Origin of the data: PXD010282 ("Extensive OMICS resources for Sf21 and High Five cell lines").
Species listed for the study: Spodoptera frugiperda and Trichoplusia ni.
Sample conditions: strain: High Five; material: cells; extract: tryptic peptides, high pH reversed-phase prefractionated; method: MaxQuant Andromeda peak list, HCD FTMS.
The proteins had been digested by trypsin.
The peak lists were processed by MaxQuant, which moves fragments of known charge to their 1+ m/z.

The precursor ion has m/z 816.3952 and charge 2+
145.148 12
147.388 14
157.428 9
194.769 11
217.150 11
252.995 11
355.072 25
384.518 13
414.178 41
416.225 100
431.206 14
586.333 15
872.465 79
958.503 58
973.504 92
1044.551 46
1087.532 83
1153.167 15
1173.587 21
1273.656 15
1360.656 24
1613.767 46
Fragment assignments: 416.225 y4+, 586.333 y6+, 872.465 y10+, 973.504 y11+, 1044.551 y12+, 1173.587 y13+
Proposed sequence: QSGWEATGGATGIPSGR (fairly high)
Modifications: none | Formula: C68H106N22O25 | Monoisotopic mass: 1630.7699 Da | Error: +3.6 ppm | Explained intensity: 47% | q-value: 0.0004 | Neutral mass: 1630.776 Da | Order not fixed by the main ion series: Q1-W4, G8-T11, G12-I13, P14-R17